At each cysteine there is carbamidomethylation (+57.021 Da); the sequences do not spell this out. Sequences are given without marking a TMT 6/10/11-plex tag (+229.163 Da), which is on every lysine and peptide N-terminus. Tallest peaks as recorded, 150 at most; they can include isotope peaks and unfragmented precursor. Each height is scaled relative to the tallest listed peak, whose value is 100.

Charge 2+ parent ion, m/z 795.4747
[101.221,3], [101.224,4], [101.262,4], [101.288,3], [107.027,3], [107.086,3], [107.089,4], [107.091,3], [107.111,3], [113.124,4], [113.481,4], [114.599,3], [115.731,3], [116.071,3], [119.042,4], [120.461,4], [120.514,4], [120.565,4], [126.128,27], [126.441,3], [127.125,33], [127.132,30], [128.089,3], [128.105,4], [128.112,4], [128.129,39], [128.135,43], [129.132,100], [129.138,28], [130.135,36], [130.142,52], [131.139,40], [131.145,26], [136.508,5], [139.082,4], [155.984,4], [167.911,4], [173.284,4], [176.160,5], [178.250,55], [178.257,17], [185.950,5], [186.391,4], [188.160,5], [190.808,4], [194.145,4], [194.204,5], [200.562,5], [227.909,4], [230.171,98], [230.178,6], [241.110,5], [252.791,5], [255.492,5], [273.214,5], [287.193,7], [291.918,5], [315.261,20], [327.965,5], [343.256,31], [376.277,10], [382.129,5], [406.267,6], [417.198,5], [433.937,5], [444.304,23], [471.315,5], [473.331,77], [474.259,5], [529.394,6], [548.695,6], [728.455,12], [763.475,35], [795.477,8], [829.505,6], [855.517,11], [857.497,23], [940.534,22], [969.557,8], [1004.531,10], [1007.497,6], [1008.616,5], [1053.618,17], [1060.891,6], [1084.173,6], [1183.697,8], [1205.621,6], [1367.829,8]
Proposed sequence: ITINGEM[Oxidation]IPK, 0.99
Calculated monoisotopic mass: 1588.9264 Da; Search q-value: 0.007; Organism: Desulfitobacterium hafniense
Ions assigned: reporter (126.13) | reporter (127.13) | reporter (127.13) | reporter (128.13) | reporter (128.14) | reporter (129.13) | reporter (129.14) | reporter (130.14) | reporter (130.14) | reporter (131.14) | reporter (131.15) | tag ion (230.17) | a1 (315.26) | b1 (343.26) | y1 (376.28) | b2 (444.30) | y2 (473.33) | a3 (529.39) | b5 (728.46) | p-CH4SO++ (763.48) | p++ (795.48) | a6 (829.51) | y6-CH4SO (855.52) | b6 (857.50) | b7-CH4SO (940.53) | y7-CH4SO (969.56) | b7 (1004.53) | b8-CH4SO (1053.62) | y9-CH4SO (1183.70)

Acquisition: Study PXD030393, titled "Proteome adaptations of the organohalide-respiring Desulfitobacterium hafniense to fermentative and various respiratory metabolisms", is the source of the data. The biological material was derived from Desulfitobacterium hafniense DCB-2. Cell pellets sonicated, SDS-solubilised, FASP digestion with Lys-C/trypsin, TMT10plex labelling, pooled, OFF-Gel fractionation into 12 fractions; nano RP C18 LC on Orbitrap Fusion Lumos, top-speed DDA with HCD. The sample: strain: DCB-2; material: cells; extract: OFF-Gel peptide fraction; fraction: 06. Digested with trypsin. Spectra from Orbitrap Fusion Lumos, fragmentation method HCD.